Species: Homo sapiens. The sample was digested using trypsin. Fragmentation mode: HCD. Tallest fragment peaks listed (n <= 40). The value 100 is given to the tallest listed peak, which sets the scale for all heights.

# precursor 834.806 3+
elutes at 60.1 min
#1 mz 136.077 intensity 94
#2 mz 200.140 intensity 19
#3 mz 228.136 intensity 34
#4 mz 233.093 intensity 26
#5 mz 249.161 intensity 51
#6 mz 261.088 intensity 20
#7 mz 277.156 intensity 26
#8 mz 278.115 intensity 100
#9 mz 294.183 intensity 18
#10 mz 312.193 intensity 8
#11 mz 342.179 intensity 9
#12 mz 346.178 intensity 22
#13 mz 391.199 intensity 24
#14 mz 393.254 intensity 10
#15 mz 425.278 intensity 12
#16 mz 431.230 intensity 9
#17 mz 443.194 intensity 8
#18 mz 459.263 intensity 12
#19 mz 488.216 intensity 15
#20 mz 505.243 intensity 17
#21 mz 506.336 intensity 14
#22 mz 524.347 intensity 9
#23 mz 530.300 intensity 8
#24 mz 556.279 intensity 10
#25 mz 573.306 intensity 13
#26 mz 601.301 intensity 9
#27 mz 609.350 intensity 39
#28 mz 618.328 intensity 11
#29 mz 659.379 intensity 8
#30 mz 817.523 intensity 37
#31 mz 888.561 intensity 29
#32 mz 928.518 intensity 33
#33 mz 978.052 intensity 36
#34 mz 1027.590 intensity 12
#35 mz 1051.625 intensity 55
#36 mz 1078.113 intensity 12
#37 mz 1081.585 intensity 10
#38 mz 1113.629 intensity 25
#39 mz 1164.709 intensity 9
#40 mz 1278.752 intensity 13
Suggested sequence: YLATVVGYLVVSRPFLDLSHPR
Confidence in the match: high, 90%
Modifications: none
Chemical formula: C118H184N30O30
Backbone bonds with an ion: 7 of 21
Residues the ladder does not order: Y1-L2, G7-R13, P14-D17, L18-R22
Peak labels: 136.08 (Y immonium), 249.16 (a2), 609.35 (y5), 978.05 (y17++), 928.52 (y16++), 277.16 (b2), 1113.63 (y20++), 1078.11 (y19++), 1027.59 (y18++), 1081.59 (y9), 431.23 (b4-H2O), 530.30 (b5-H2O)